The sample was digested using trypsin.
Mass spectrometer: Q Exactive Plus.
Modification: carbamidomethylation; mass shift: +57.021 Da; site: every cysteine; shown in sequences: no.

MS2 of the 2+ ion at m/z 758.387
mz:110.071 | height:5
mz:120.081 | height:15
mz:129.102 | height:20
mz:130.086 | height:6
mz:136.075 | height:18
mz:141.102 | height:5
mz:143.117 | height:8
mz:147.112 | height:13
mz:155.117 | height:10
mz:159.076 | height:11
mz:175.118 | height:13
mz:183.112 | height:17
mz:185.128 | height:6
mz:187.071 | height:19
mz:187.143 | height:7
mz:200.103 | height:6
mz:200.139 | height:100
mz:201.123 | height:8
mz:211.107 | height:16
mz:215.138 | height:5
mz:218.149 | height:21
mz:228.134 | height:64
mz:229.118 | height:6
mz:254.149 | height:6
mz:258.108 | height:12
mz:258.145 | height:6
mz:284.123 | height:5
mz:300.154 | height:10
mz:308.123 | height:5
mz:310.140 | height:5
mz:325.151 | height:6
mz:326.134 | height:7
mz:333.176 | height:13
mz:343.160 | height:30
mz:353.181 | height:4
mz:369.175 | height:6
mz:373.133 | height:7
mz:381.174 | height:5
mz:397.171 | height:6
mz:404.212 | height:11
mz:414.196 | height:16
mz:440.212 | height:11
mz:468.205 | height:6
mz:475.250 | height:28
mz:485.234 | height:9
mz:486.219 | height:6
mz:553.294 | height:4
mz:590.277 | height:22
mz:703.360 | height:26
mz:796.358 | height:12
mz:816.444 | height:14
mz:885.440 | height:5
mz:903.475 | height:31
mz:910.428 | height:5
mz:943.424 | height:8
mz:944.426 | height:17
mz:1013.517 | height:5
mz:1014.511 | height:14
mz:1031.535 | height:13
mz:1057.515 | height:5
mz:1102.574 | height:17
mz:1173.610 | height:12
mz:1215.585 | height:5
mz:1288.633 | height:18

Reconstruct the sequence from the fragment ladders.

Precursor m/z 758.387 at 2+ works out to 1514.759 Da neutral mass.

y fragments, read from the C-terminus, starting with one water and one proton (19.018):
y1 147.112: +128.094 = K
y2 218.149: +71.037 = A
y3 333.176: +115.027 = D
y4 404.212: +71.036 = A
y5 475.250: +71.038 = A
y6 590.277: +115.027 = D
y7 703.360: +113.083 = L/I
y8 816.444: +113.084 = L/I
y9 903.475: +87.031 = S
y10 1031.535: +128.060 = Q
y11 1102.574: +71.039 = A
y12 1173.610: +71.036 = A
y13 1288.633: +115.023 = D
Remaining mass between the last y ion and MH+: 227.13 = a gap (could be A + R, or L/I + N, or Q + V, in either order)

For the b series, read from the N-terminus and start from a proton (1.007):
b2 228.134: +227.127 = a gap (could be A + R, or L/I + N, or Q + V, in either order)
b3 343.160: +115.026 = D
b4 414.196: +71.036 = A
b5 485.234: +71.038 = A

The steps fix <gap 227.127>DAAQSLLDAADAK, where a mass stands for residues that they leave open. L is written for L/I.

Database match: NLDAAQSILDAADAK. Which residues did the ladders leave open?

NL accounts for the 227.127 gap (calc. 227.127).
Total: 1514.758 Da calculated, 1514.759 Da from the precursor.

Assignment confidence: 0.99
Peak assignments: 200.139 -> a2, 228.134 -> b2, 903.475 -> y9, 343.160 -> b3, 475.250 -> y5, 703.360 -> y7, 590.277 -> y6, 218.149 -> y2, 129.102 -> y1-H2O, 187.071 -> DA internal, 1288.633 -> y13, 1102.574 -> y11, 414.196 -> b4, 211.107 -> b2-NH3, 1014.511 -> y10-NH3, 816.444 -> y8, 147.112 -> y1, 333.176 -> y3, 1031.535 -> y10, 258.108 -> DAA internal, 1173.610 -> y12, 159.076 -> DA-CO internal, 404.212 -> y4, 300.154 -> LDA internal, 485.234 -> b5, 201.123 -> y2-NH3, 326.134 -> b3-NH3, 373.133 -> DAAD internal, 130.086 -> y1-NH3, 397.171 -> b4-NH3, 200.103 -> AQ internal, 229.118 -> LD internal, 468.205 -> b5-NH3, 325.151 -> b3-H2O, 1013.517 -> y10-H2O